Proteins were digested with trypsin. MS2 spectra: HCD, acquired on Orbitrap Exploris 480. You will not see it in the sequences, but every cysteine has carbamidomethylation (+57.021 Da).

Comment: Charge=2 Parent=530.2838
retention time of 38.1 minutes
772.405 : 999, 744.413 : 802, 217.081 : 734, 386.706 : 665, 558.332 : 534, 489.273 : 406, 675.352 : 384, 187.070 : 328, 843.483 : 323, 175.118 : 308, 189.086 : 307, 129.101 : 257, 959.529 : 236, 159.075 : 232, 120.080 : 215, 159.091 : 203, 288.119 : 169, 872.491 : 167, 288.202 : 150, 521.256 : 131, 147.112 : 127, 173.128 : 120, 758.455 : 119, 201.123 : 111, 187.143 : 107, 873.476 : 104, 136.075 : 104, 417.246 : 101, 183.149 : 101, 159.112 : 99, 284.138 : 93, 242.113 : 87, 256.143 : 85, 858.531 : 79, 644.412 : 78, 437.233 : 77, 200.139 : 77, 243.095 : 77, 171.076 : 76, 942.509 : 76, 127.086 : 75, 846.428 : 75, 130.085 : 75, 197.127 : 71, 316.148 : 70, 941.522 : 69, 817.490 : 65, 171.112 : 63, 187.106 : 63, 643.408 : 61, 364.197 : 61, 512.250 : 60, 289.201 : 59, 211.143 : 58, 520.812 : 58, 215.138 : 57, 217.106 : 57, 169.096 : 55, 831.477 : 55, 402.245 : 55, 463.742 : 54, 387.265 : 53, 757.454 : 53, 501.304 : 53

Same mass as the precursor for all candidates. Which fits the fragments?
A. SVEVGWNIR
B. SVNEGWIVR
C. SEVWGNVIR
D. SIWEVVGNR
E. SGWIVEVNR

C, that is, SEVWGNVIR. b and y ions that find a matching peak: 7 for A, 4 for B, 9 for C, 2 for D and 1 for E.

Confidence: 0.99
Peak labels: 159.091 = imm. W, 175.118 = y1, 189.086 = a2, 217.081 = b2, 288.202 = y2, 316.148 = b3, 364.197 = y6-NH3++, 387.265 = y3, 501.304 = y4, 558.332 = y5, 744.413 = y6, 843.483 = y7